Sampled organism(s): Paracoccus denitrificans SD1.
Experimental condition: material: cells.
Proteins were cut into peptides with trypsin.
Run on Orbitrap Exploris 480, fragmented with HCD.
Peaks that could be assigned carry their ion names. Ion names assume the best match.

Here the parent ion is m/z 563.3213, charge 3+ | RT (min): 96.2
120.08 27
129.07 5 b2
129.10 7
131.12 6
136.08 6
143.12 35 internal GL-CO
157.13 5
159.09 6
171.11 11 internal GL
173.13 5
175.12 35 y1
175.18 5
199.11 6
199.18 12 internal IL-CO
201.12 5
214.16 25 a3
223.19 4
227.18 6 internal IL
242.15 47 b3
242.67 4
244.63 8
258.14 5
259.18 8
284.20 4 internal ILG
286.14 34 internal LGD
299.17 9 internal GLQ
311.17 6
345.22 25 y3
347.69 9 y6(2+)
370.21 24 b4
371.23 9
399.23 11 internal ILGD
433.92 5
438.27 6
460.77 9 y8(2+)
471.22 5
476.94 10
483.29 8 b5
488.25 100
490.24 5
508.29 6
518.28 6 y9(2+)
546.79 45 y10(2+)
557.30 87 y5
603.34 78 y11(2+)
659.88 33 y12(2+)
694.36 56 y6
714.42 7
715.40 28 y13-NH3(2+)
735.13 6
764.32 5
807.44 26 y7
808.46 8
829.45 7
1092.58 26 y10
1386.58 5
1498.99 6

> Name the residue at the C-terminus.
Arginine, symbol R.

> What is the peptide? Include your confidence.
AGLQILGDILHPDGIR
Estimated confidence: 0.99